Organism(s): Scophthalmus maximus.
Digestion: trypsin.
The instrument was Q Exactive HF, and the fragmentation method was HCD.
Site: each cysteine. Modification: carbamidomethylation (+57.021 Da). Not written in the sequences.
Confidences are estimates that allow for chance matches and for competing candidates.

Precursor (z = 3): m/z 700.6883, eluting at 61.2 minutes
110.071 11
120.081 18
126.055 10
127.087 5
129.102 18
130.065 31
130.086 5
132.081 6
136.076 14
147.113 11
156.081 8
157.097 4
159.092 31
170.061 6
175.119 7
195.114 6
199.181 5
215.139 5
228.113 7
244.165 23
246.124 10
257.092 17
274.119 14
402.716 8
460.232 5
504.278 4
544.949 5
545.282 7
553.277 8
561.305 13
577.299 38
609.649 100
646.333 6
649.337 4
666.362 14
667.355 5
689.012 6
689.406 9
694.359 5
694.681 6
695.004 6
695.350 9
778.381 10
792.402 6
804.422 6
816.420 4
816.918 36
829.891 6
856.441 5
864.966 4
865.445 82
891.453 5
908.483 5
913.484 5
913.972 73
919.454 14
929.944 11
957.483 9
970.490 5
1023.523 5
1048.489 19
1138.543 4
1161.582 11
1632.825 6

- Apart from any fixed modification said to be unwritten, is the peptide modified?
  Affirmative: deamidation on N11.

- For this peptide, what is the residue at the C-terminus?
  K, that is, lysine.

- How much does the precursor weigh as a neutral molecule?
  By the relation M = (m/z − 1.00728) × 3, M is 2099.043 Da.

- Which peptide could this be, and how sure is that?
  WSPPPFNILEN[Deamidated]DKGPYPK (confidence 99%)

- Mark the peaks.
  147.11 = y1 +K; 244.17 = y2 +P; 504.28 = y4 +PY; 561.31 = y5 +G; 689.41 = y6 +K; 804.42 = y7 +D; 402.72 = y7^2+; 919.45 = y8 +N[Deamidated]; 460.23 = y8^2+; 1048.49 = y9 +E; 1161.58 = y10 +L; 1632.83 = y14; 816.92 = y14^2+; 865.45 = y15^2+ +P; 577.30 = y15^3+; 913.97 = y16^2+ +P; 609.65 = y16^3+; 957.48 = y17^2+ +S; 274.12 = b2 +WS; 129.10 = y1-H2O; 130.09 = y1-NH3; 856.44 = y15-H2O^2+; 246.12 = a2; 694.68 = prec-H2O^3+; 695.00 = prec-NH3^3+; 195.11 = internal PP; 553.28 = internal PPPFN; 666.36 = internal PPPFNI; 120.08 = F immonium; 136.08 = Y immonium; 159.09 = W immonium